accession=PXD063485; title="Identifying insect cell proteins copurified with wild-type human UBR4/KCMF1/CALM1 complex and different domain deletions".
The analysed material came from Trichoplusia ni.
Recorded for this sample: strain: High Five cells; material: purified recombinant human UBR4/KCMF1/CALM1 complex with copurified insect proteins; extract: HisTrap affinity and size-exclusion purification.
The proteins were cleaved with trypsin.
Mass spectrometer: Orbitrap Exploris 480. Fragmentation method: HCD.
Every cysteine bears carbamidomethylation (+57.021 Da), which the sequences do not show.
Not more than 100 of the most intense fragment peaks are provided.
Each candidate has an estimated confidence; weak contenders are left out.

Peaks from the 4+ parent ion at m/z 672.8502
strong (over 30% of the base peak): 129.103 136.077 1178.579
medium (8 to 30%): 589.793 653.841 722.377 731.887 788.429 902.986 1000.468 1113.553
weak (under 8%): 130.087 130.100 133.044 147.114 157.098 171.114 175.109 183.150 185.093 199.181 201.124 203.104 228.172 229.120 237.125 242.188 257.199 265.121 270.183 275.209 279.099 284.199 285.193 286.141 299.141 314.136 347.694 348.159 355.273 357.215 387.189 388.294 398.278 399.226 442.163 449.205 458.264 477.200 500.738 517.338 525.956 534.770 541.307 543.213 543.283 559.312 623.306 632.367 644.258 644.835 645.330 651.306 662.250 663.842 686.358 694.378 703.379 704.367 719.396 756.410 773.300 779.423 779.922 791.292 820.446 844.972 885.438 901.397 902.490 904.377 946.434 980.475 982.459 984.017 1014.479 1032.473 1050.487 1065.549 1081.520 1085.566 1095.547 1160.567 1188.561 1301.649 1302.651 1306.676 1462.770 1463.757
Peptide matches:
1) VKETTYYDILGVKPTCTSDELKK [99%]
Mass error: -0.4 ppm
Intensity explained: 89%
From protein: DnaJ homolog subfamily A member 1 (LOC113500490, A0A7E5W8U8)
Position in protein: 2-24
Organism: Trichoplusia ni
Neutral mass: 2687.372 Da
Peak labels: 147.114 is y1; 275.209 is y2; 388.294 is y3; 517.338 is y4; 632.367 is y5; 719.396 is y6; 820.446 is y7; 980.475 is y8; 1081.520 is y9; 1178.579 is y10; 589.793 is y10(2+); 1306.676 is y11; 653.841 is y11(2+); 703.379 is y12(2+); 1462.770 is y13; 731.887 is y13(2+); 788.429 is y14(2+); 525.956 is y14(3+); 844.972 is y15(2+); 902.490 is y16(2+); 984.017 is y17(2+); 1065.549 is y18(2+); 228.172 is b2; 357.215 is b3; 458.264 is b4; 559.312 is b5; 722.377 is b6; 885.438 is b7; 1000.468 is b8; 500.738 is b8(2+); 1113.553 is b9; 686.358 is b18(3+); 129.103 is y1-18; 130.087 is y1-17; 257.199 is y2-18; 1160.567 is y10-18; 644.835 is y11-18(2+); 645.330 is y11-17(2+); 779.423 is y14-18(2+); 779.922 is y14-17(2+); 541.307 is b5-18; 704.367 is b6-18; 982.459 is b8-18; 1095.547 is b9-18; 694.378 is a6; 157.098 is internal-GV; 171.114 is internal-LG; 175.109 is internal-TT-28; 185.093 is internal-TT-18; 201.124 is internal-DI-28; 203.104 is internal-TT; 229.120 is internal-DI; 237.125 is internal-TY-28; 242.188 is internal-LK; 265.121 is internal-TY; 270.183 is internal-LGV; 279.099 is internal-YD; 284.199 is internal-ILG; 285.193 is internal-GVK; 398.278 is internal-LGVK; 399.226 is internal-DILG; 442.163 is internal-YYD; 543.213 is internal-TYYD; 662.250 is internal-PTCTSD; 133.044 is Imm-C(cam); 136.077 is Imm-Y; 902.986 is y16(2+) M+1